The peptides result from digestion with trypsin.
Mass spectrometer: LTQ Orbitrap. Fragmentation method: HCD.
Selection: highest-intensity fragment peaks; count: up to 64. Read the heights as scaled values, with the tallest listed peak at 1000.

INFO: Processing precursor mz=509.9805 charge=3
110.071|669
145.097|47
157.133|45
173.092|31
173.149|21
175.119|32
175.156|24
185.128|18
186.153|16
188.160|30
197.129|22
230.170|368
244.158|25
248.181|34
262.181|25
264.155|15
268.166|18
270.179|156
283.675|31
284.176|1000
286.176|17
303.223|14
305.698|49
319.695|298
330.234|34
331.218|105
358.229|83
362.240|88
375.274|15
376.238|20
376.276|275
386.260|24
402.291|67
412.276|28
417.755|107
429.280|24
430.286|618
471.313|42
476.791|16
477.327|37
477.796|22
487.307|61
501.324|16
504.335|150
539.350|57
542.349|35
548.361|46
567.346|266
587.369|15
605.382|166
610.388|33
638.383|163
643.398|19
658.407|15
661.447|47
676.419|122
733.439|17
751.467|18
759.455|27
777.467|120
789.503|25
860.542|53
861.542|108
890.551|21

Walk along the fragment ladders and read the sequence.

Precursor (3+) at m/z 509.9805: neutral mass 1526.920 Da.

y series read C-terminus first; origin at water plus a proton (19.018):
y1 376.276: +357.258 = K(+229.16)
y2 504.335: +128.059 = Q
y3 605.382: +101.047 = T
y4 676.419: +71.037 = A
y5 777.467: +101.048 = T
y6 890.551: +113.084 = L/I
Subtracting the last y ion from MH+: 637.38 = a gap, not read here

With a proton (1.007) as the starting point, the b ladder from the N-terminus reads:
b1 331.218: +330.211 = T with the terminal +229.16
b2 430.286: +99.068 = V
b3 567.346: +137.060 = H
b4 638.383: +71.037 = A
b5 751.467: +113.084 = L/I

The matched peptide is [+229.1629]-TVHAITATQK[+229.1629], calculated mass 1526.919 Da. The ladders do not distinguish L from I.

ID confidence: 0.99
Matched peaks: Imm-H (110.071) | int(TA-CO) (145.097) | int(AI-CO) (157.133) | int(TA) (173.092) | int(AI) (185.128) | intact tag (230.170) | y2-NH3++ (244.158) | int(AIT-H2O) (268.166) | b3++ (284.176) | int(AIT) (286.176) | a1 (303.223) | b4++ (319.695) | b1 (331.218) | b5++ (376.238) | y1 (376.276) | a2 (402.291) | b2-H2O (412.276) | b6-H2O++ (417.755) | b2 (430.286) | y2-NH3 (487.307) | y2 (504.335) | a3 (539.350) | b3 (567.346) | y3-H2O (587.369) | y3 (605.382) | a4 (610.388) | b4 (638.383) | y4-H2O (658.407) | y4 (676.419) | b5 (751.467) | y5-H2O (759.455) | y5 (777.467) | y6 (890.551)